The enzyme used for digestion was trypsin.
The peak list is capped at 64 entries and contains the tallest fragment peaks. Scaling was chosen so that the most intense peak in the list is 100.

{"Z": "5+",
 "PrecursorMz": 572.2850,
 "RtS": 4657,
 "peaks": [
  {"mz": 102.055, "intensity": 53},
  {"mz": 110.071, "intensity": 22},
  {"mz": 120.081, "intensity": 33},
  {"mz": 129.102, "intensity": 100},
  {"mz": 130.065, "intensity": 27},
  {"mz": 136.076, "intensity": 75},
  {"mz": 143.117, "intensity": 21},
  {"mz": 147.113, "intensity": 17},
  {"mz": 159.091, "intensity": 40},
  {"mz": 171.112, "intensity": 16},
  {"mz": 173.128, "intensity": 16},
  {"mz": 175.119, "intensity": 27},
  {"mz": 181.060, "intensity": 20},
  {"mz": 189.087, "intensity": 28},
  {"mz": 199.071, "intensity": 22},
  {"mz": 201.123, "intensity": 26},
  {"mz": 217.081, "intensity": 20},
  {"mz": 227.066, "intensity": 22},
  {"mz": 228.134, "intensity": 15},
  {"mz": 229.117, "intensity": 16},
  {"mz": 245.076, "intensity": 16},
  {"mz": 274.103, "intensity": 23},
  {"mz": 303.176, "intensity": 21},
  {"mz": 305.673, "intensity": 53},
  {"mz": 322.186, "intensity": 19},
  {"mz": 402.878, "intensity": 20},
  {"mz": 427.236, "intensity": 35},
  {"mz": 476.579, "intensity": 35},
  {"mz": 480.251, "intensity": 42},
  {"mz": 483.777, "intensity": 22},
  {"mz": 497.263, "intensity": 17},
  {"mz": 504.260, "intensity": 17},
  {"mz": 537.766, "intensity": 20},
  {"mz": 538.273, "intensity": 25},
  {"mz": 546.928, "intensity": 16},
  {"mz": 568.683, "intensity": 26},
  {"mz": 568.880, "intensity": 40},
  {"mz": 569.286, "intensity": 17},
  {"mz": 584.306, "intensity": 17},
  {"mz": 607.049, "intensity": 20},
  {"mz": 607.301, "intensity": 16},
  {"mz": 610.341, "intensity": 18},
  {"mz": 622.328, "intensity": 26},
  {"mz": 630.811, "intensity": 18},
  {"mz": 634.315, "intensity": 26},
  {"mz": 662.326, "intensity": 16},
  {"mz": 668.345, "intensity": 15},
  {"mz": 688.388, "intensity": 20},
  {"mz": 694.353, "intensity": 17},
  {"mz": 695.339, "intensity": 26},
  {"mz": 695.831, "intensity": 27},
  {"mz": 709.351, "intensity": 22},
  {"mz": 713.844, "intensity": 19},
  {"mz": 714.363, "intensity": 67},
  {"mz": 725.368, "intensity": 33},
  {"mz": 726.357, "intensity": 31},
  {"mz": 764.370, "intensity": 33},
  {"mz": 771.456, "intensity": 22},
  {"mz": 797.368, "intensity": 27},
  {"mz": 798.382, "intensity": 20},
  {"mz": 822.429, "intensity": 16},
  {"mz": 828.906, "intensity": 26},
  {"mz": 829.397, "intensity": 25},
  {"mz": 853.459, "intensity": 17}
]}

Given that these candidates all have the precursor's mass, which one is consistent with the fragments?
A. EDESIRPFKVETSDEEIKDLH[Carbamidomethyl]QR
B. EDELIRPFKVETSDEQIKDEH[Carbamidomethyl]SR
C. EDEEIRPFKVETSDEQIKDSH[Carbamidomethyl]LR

A

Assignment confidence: 90%
Fragment ions:
ion	m/z
a1	102.06
immonium H	110.07
immonium F	120.08
y1	175.12
a2	217.08
b2-H2O	227.07
b2	245.08
y2	303.18
y4++	305.67
y6++	427.24
y7++	483.78
y3	497.26
precursor-H2O^5	568.68
precursor-NH3^5	568.88
y4	610.34
y11++	713.84
y5	725.37
y12++	764.37
y13++	828.91
y6	853.46